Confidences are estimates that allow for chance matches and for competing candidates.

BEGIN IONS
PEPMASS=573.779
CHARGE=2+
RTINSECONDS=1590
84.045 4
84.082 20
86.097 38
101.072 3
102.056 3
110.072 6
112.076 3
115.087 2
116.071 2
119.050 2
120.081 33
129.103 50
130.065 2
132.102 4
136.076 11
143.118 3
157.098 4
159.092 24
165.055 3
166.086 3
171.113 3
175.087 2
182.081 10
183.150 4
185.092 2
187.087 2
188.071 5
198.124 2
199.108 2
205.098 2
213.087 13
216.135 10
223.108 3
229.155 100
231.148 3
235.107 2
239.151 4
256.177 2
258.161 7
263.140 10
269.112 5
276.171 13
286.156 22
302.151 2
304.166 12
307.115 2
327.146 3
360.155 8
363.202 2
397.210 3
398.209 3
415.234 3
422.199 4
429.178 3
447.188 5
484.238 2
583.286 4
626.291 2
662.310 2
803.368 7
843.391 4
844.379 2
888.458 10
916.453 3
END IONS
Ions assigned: 182.081 (y1), 269.112 (y2), 397.210 (y3), 484.238 (y4), 843.391 (y7), 422.199 (y7 2+), 304.166 (b2), 286.156 (b2-H2O), 129.103 (a1), 276.171 (a2), 360.155 (internal FPD), 363.202 (internal FSK), 447.188 (internal PDFS), 84.082 (imm K-NH3), 120.081 (imm F), 136.076 (imm Y)
Candidate: K(+27.99)FPDFSKSY
Match confidence: low, 40%
Alternatives: (+27.99)-KFPDFSKSY [very low, 10%]; another sequence or form [low, 50%]
The site of the modification is ambiguous.

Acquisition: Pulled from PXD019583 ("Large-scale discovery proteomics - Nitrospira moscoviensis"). The origin of the sample is Nitrospira moscoviensis. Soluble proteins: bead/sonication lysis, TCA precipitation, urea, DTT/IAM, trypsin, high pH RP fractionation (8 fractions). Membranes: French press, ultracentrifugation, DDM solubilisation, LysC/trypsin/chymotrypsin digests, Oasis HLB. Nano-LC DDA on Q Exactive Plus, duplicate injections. Conditions of this sample: strain: M-1; genome: NZ_CP011801.1; material: cells; medium: NOB mineral salts medium with nitrite; setting: membrane bioreactor, steady state; extract: membrane protein fraction (DDM solubilised). Enzyme: chymotrypsin.